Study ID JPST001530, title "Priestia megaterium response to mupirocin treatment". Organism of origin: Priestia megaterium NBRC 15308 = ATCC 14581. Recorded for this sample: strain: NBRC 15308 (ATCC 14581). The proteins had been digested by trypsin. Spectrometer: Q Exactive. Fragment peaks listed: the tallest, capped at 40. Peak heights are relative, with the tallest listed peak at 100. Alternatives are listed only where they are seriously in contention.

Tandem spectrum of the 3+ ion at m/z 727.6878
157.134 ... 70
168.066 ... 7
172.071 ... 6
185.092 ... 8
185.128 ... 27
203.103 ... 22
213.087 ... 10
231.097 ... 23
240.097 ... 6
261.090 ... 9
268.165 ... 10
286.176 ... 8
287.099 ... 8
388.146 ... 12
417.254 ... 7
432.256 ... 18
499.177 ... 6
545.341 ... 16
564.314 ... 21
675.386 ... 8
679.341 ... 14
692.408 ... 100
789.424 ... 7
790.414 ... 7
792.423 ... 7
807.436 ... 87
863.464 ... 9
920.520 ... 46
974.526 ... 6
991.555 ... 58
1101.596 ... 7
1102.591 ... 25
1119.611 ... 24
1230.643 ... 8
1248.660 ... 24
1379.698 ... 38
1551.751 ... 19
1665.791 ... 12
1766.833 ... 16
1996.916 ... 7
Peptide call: ALTETNGDMEQAIDFLREK (firm, 99%)
Precursor error: -0.2 ppm
Intensity explained: 90%
Bond coverage: 14 of 18
Species: Priestia megaterium
Peaks accounted for: y3 at 432.26; y4 at 545.34; y5 at 692.41; y6 at 807.44; y7 at 920.52; y8 at 991.56; y9 at 1119.61; y10 at 1248.66; y11 at 1379.70; y13 at 1551.75; y14 at 1665.79; y15 at 1766.83; y17 at 1996.92; b2 at 185.13; b3 at 286.18; y5-NH3 at 675.39; y6-H2O at 789.42; y6-NH3 at 790.41; y8-NH3 at 974.53; y9-H2O at 1101.60; y9-NH3 at 1102.59; y10-H2O at 1230.64; b3-H2O at 268.17; a2 at 157.13; int(NG) at 172.07; int(TE-CO) at 203.10; int(TE-H2O) at 213.09; int(TE) at 231.10; int(ME) at 261.09; int(NGD) at 287.10; int(TNGD) at 388.15